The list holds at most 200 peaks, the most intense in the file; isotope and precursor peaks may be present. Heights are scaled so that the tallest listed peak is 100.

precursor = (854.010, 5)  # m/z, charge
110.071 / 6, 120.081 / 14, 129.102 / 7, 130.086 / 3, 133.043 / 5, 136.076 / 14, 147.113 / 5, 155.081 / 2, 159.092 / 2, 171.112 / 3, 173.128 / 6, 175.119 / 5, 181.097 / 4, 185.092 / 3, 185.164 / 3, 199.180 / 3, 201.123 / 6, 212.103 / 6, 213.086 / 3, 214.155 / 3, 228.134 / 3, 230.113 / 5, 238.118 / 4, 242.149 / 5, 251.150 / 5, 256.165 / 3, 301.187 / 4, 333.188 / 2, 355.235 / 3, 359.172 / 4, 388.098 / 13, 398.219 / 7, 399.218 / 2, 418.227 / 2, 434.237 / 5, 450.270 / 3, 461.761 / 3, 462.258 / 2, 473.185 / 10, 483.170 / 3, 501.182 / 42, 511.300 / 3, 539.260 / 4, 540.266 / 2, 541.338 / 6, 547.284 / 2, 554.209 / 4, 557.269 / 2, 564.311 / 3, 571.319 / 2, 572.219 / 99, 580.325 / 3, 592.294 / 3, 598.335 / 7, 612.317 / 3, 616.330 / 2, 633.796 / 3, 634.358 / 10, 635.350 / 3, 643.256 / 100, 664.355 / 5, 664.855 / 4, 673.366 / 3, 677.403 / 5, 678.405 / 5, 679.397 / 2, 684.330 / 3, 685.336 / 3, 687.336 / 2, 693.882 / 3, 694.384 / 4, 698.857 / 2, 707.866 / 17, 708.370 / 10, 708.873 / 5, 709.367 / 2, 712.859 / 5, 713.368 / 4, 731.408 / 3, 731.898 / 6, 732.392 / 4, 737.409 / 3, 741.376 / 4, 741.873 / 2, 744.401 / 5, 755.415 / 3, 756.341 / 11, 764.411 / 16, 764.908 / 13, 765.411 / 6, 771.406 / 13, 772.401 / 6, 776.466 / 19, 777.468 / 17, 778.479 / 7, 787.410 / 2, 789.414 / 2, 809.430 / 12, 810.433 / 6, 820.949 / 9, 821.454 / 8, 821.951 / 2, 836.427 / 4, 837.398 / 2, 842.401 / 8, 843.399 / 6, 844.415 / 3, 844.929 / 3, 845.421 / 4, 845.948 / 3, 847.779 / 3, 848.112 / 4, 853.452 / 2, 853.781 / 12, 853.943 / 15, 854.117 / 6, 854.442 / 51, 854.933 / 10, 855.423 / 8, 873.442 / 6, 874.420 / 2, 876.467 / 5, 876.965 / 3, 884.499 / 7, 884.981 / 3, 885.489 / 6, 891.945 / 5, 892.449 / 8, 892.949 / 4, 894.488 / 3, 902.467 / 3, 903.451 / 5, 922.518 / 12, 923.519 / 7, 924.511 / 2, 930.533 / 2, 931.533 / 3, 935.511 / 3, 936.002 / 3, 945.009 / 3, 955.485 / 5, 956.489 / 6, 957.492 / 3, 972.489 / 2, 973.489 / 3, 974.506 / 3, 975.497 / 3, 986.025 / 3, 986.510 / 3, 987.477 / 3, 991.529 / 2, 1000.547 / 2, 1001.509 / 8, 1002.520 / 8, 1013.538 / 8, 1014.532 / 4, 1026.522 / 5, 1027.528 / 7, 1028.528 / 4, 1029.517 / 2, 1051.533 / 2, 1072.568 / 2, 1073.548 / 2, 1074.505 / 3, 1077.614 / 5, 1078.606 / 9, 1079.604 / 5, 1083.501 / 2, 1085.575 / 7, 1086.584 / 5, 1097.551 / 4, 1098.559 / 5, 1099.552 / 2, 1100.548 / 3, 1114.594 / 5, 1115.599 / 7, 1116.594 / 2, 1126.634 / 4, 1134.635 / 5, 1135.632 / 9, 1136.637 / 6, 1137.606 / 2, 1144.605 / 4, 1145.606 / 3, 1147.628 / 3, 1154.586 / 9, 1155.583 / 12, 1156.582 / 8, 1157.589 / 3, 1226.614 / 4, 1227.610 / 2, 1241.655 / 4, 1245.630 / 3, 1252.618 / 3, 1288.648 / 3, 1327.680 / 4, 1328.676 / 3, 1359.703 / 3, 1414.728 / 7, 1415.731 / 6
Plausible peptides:
1. IHFISPNIYC(cam)C(cam)GAGTAADTDMTTQLISSNLELHSLTTGR (99%)
Mods: carbamidomethylation on C10 and carbamidomethylation on C11 | Chemical formula: C181H289N51O62S3 | Monoisotopic mass: 4265.0191 Da | Intensity explained: 26% | Cleavages seen: 25 of 38 | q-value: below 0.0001
Annotation: imm(H) at 110.07 | imm(F) at 120.08 | imm(C(cam)) at 133.04 | imm(Y) at 136.08 | y1 at 175.12 | int AGT-H2O at 212.10 | int AGT at 230.11 | b2 at 251.15 | y3 at 333.19 | int QLI at 355.24 | b3 at 398.22 | b3 isotope at 399.22 | y4 at 434.24 | b8++ at 461.76 | b4 at 511.30 | b5-H2O at 580.33 | b5 at 598.34 | y11-NH3++ at 612.32 | y6 at 634.36 | y12++ at 664.36 | y12++ isotope at 664.86 | y13-H2O++ at 698.86 | y13++ at 707.87 | y13++ isotope at 708.37 | y13++ 2nd isotope at 708.87 | y14-H2O++ at 755.42 | y14++ at 764.41 | y14++ isotope at 764.91 | y14++ 2nd isotope at 765.41 | y7 at 771.41 | b7 at 809.43 | b7 isotope at 810.43 | y15++ at 820.95 | y15++ isotope at 821.45 | y15++ 2nd isotope at 821.95 | y16-NH3++ at 876.47 | y16-NH3++ isotope at 876.97 | y8 at 884.50 | y16++ at 884.98 | b8 at 922.52 | b8 isotope at 923.52 | y17++ at 935.51 | y18++ at 986.03 | y9 at 1013.54 | y19++ at 1051.53 | b9 at 1085.58 | b9 isotope at 1086.58 | y20-NH3++ at 1100.55 | y10 at 1126.63 | b10 at 1245.63 | y23++ at 1252.62 | y12 at 1327.68 | y12 isotope at 1328.68 | y13 at 1414.73 | y13 isotope at 1415.73

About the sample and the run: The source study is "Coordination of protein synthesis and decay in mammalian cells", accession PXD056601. The sample is from Mus musculus. Cleavage enzyme: trypsin. How were the spectra acquired? On Orbitrap Exploris 480, using HCD.